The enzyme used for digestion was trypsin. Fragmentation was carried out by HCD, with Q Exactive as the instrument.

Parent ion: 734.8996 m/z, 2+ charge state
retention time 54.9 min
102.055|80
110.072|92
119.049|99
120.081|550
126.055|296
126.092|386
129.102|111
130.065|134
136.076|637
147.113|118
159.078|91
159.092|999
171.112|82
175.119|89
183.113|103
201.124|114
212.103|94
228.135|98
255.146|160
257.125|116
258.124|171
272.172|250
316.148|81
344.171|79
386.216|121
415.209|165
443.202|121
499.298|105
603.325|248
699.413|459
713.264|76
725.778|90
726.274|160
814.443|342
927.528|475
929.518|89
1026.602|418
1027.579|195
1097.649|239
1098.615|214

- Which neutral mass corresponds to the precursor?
  Result 1467.785 Da; calc: (m/z − 1.00728) × 2.

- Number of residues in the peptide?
  A total of 14 residues.

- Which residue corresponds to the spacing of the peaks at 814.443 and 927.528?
  The spacing of 113.085 matches leucine or isoleucine (L/I), whose residue mass is 113.084.

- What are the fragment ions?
  imm(W) (159.092), internal AV (171.112), y1 (175.119), internal SL-H2O (183.113), internal SL (201.124), internal NP (212.103), internal IN (228.135), y2-NH3 (255.146), internal AW (258.124), y2 (272.172), internal LDS (316.148), y3 (386.216), a5 (415.209), b5 (443.202), y4 (499.298), y6 (699.413), y7 (814.443), y8 (927.528), y9 (1026.602)

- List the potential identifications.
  {"GGAWAVLDSLINPR": "99%"}

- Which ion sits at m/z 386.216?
  You are looking at y3 at m/z 386.216, which corresponds to the last 3 residues (NPR), charge 1+.

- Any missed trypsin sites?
  Missed cleavages: none.

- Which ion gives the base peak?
  m/z 159.092 is identified as imm(W), representing the immonium ion of tryptophan.

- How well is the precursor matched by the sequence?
  The deviation from the calculated m/z of 734.8990 is +0.8 ppm.